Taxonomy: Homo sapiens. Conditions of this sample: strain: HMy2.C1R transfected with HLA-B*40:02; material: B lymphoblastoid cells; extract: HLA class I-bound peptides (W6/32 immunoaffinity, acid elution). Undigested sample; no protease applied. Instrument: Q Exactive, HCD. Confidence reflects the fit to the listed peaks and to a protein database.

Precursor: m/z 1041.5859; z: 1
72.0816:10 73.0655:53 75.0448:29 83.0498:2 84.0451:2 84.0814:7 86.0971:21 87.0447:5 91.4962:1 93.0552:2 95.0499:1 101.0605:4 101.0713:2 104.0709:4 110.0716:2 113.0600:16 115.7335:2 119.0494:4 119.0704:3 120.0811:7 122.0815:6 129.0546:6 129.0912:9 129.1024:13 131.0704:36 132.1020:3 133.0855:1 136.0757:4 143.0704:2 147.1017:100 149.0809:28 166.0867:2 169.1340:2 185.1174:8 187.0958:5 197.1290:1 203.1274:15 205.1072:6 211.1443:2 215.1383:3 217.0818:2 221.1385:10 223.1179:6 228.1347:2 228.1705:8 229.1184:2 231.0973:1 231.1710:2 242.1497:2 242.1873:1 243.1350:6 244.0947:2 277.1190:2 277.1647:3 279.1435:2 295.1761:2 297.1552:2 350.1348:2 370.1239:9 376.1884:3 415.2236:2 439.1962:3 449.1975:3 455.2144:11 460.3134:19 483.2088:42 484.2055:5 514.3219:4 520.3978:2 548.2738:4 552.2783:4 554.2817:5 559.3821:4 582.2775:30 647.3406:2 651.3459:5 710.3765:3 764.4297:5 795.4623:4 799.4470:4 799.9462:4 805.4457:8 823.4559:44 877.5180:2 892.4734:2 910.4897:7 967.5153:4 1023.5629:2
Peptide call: [-17.0265]-QEELVKISL
Estimated confidence: almost certain, 99%
PTMs: cyclisation to pyroglutamate on the N-terminus
Calculated monoisotopic mass: 1040.5754 Da
Intensity explained: 32%
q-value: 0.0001
Marked peaks: 132.1020 [y(1)], 460.3134 [y(4)], 559.3821 [y(5)], 370.1239 [b(3)], 483.2088 [b(4)], 582.2775 [b(5)], 710.3765 [b(6)], 823.4559 [b(7)], 910.4897 [b(8)], 805.4457 [b(7)-H2O], 892.4734 [b(8)-H2O], 84.0451 [a(1)], 455.2144 [a(4)], 554.2817 [a(5)], 795.4623 [a(7)], 72.0816 [immonium V], 84.0814 [immonium K-NH3], 86.0971 [immonium L/I], 101.0713 [immonium Q]